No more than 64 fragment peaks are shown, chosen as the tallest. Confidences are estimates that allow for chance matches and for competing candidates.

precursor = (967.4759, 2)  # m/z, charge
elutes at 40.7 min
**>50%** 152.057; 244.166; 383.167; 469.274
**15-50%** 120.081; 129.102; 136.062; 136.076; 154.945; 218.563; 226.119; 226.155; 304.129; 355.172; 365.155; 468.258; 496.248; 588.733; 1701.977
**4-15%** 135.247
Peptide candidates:
#1 TGSHITTGGGFSSFQPQPK (60%)
Marked peaks: 244.166 = y2 | 469.274 = y4 | 383.167 = b4 | 496.248 = b5 | 129.102 = y1-H2O | 226.155 = y2-H2O | 365.155 = b4-H2O | 355.172 = a4 | 468.258 = a5 | 226.119 = int(QP) | 120.081 = F immonium

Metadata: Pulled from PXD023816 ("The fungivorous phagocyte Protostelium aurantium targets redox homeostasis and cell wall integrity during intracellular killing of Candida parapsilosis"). The study covers Lodderomyces parapsilosis and Planoprotostelium fungivorum. The sample: material: amoeba trophozoite cytoplasmic granules; medium: 2 mM phosphate buffer with Candida parapsilosis as food; extract: 2% acetic acid extract of membrane pellet, 10 kDa concentrated. Proteolysis was carried out with trypsin. Instrument: Q Exactive HF.